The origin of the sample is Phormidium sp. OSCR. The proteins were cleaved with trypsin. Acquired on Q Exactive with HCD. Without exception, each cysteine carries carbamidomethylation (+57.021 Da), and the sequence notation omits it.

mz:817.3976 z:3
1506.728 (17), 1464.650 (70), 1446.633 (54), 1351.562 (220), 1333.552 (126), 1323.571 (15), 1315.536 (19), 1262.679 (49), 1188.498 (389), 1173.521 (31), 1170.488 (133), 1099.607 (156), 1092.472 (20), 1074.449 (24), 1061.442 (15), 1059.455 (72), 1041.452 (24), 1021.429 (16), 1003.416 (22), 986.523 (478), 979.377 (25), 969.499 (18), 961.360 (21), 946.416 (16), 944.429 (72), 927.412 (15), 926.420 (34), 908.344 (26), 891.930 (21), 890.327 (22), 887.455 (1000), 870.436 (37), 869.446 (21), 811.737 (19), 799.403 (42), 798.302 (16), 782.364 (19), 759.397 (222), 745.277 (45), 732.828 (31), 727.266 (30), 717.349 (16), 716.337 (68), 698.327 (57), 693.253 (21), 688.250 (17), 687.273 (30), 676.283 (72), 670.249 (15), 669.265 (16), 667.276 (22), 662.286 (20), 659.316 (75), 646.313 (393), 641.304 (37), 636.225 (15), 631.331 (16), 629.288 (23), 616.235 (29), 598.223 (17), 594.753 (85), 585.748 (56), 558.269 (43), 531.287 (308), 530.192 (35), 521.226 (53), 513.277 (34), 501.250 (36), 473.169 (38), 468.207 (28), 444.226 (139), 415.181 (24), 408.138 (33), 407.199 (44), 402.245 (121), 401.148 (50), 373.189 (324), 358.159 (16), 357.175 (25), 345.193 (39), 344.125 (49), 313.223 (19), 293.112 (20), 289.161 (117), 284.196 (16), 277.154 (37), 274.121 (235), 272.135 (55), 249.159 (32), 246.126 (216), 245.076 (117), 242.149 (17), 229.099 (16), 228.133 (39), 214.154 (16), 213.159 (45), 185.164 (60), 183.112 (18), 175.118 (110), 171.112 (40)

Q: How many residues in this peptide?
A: Residues: 23.

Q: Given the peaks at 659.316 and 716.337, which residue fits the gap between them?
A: The match is glycine (G): gap 57.021, residue mass 57.021.

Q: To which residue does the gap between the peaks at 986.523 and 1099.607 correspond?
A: Observed difference: 113.084. Matching residue: leucine or isoleucine (L/I). Residue mass: 113.084.

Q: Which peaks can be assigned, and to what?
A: 175.118 [y1], 289.161 [y2], 402.245 [y3], 531.287 [y4], 646.313 [y5], 759.397 [y6], 887.455 [y8], 986.523 [y9], 1099.607 [y10], 1262.679 [y11], 1506.728 [y13], 274.121 [b2], 373.189 [b3], 444.226 [b4], 501.250 [b5], 558.269 [b6], 659.316 [b7], 716.337 [b8], 944.429 [b10], 1059.455 [b11], 1188.498 [b12], 1351.562 [b13], 1464.650 [b14], 272.135 [y2-NH3], 513.277 [y4-H2O], 629.288 [y5-NH3], 869.446 [y8-H2O], 870.436 [y8-NH3], 969.499 [y9-NH3], 641.304 [b7-H2O], 698.327 [b8-H2O], 926.420 [b10-H2O], 1041.452 [b11-H2O], 1170.488 [b12-H2O], 1333.552 [b13-H2O], 1446.633 [b14-H2O], 246.126 [a2], 345.193 [a3], 1323.571 [a13], 171.112 [internal-VA], 185.164 [internal-LV-CO], 213.159 [internal-LV], 228.133 [internal-IN], 229.099 [internal-PM], 242.149 [internal-AGI], 245.076 [internal-DE], 249.159 [internal-YL-CO], 277.154 [internal-YL], 284.196 [internal-LVA], 293.112 [internal-EY], 344.125 [internal-PMD], 357.175 [internal-EIN], 358.159 [internal-IDE], 401.148 [internal-GPMD], 408.138 [internal-DEY], 415.181 [internal-GIDE], 473.169 [internal-PMDE], 521.226 [internal-DEYL]

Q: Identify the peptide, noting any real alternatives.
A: CLVAGGTGPMDEYLVAGIDEINR
Certainty: firm
Could also be: -